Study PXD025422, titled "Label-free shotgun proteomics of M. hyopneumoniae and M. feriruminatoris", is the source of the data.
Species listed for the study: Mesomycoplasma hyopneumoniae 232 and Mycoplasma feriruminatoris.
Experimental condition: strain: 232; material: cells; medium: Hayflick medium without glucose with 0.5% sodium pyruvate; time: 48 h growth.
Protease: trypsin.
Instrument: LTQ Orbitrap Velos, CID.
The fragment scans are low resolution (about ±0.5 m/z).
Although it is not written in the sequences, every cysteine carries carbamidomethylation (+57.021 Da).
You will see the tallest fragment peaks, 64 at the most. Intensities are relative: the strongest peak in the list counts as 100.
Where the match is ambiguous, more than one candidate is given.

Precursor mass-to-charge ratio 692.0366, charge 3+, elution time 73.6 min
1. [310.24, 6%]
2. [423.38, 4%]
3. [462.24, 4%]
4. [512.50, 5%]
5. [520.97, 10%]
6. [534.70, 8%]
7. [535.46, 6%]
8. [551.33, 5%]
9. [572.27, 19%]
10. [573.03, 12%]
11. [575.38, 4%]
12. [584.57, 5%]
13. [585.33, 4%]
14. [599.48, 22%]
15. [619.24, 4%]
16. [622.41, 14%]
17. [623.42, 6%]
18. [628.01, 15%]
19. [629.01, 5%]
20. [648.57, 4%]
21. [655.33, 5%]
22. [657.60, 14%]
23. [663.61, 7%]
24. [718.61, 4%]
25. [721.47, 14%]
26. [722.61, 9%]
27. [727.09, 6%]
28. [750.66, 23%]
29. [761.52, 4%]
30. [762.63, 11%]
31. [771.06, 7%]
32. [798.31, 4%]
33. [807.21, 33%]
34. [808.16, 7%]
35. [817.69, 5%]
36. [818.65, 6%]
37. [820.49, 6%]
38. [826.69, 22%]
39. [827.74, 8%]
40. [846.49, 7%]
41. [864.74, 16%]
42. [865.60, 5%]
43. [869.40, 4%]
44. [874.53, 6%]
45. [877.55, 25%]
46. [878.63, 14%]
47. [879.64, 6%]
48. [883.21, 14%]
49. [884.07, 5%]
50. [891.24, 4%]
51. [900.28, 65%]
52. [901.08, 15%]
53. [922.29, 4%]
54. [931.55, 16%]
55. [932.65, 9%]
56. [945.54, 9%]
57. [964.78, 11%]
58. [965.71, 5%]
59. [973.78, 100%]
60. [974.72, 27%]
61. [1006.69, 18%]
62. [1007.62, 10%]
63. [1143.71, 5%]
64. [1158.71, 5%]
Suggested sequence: KFADIGEGLHEGVVAQIYK (almost certain, 99%)
Precursor mass error: -0.7 ppm
Bond coverage: 15 of 18
Taxon: Mesomycoplasma hyopneumoniae
Termini: one end was not made by the enzyme
Order not fixed by the main ion series: G6-E7, G8-L9, Y18-K19
Matched peaks: {"y2": 310.24, "y3": 423.38, "b4": 462.24, "b10^2": 534.70, "y4": 551.33, "y10^2": 572.27, "b5": 575.38, "b11^2": 599.48, "y5": 622.41, "y5 isotope": 623.42, "b12^2": 628.01, "y12^2": 657.60, "y6": 721.47, "b14^2": 727.09, "y14^2": 750.66, "b7": 761.52, "b15^2": 762.63, "y15^2": 807.21, "y7": 820.49, "b16^2": 826.69, "y16^2": 864.74, "y8": 877.55, "y8 isotope": 878.63, "b17^2": 883.21, "y17^2": 900.28, "b9": 931.55, "b9 isotope": 932.65, "b18^2 or y18-18^2": 964.78, "y18^2": 973.78, "y9": 1006.69, "y9 isotope": 1007.62, "y10": 1143.71}